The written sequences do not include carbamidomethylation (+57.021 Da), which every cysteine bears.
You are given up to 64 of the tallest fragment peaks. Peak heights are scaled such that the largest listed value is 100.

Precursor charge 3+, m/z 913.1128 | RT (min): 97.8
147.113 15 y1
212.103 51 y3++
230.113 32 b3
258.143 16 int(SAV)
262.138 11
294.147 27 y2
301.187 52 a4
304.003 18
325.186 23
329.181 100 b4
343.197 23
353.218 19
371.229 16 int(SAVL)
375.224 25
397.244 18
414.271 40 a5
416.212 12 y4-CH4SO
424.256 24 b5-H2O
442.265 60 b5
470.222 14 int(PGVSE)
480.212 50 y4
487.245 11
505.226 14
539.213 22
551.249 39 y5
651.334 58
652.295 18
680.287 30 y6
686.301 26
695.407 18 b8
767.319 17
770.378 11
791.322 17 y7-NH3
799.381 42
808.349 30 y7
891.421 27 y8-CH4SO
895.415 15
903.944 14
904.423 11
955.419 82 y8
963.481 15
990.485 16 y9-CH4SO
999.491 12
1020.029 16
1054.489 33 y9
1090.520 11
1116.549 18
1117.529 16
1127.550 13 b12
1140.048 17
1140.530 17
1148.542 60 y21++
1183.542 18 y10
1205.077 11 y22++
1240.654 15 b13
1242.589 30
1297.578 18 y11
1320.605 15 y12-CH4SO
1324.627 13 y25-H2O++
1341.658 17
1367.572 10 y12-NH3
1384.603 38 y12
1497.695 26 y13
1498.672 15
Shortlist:
1. ASAVLPGVSESEILSNEVFQEAGEM[+15.9949]K	99%
Molecular formula: C117H189N29O44S
Theoretical neutral mass: 2736.3164 Da
Mass error: +0.1 ppm
Explained intensity: 64%
Backbone bonds with an ion: 18 of 25
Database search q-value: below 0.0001
From protein: Niban apoptosis regulator 1 (NIBAN1, F1N2F1)
Species: Bos taurus
Neutral mass: 2736.317 Da
Order not shown by the fragments: A1-A3, P6-V8, S9-E12

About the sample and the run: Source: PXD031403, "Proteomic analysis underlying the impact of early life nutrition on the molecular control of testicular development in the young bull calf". The sample was sourced from Bos taurus. Sample details: material: testes parenchyma. The sample was digested using trypsin. The peptide ions were fragmented by HCD; the mass spectrometer was Q Exactive.